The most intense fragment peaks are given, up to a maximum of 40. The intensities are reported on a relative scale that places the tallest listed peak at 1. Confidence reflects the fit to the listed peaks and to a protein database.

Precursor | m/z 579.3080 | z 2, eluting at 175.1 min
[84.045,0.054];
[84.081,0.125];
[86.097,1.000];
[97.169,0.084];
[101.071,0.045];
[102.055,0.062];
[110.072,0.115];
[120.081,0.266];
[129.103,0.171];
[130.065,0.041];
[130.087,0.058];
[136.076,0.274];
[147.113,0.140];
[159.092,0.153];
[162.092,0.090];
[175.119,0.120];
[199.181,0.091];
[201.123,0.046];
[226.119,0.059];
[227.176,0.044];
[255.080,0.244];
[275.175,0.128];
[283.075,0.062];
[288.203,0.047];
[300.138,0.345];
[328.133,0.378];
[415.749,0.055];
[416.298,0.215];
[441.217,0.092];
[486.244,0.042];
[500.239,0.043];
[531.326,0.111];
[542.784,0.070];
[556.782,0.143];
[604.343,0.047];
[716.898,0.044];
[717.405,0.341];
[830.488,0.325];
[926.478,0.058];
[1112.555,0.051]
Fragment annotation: y(1) +K at 147.113 | y(3) +LR at 416.298 | y(4) +D at 531.326 | y(5) +W at 717.405 | y(6) +I at 830.488 | y(6)++ at 415.749 | b(2) +C[+125.0477]V at 328.133 | b(3) +I at 441.217 | y(1)-H2O at 129.103 | y(1)-NH3 at 130.087 | a(2) at 300.138 | Imm-K-NH3 at 84.081 | Imm-L/I at 86.097 | Imm-W at 159.092
Candidate: C[+125.0477]VIWDLRK 99%
Modifications: N-ethylmaleimide on C1
Elemental formula: C53H84N14O13S
Precursor error: -4.2 ppm
Explained intensity: 60%
Backbone bonds with an ion: 5 of 7
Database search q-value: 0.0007
Taxon: Drosophila melanogaster

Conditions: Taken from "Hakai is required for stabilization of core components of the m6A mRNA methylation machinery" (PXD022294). The biological source of the sample is Drosophila melanogaster. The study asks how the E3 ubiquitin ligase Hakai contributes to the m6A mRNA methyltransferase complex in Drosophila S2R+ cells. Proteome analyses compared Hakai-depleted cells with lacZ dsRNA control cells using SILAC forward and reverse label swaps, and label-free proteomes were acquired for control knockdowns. The sample: strain: S2R+; material: cells; genotype: control knockdown (lacZ dsRNA). Peptides were produced with trypsin as the protease. The instrument in this experiment was Q Exactive Plus; ions were fragmented by HCD.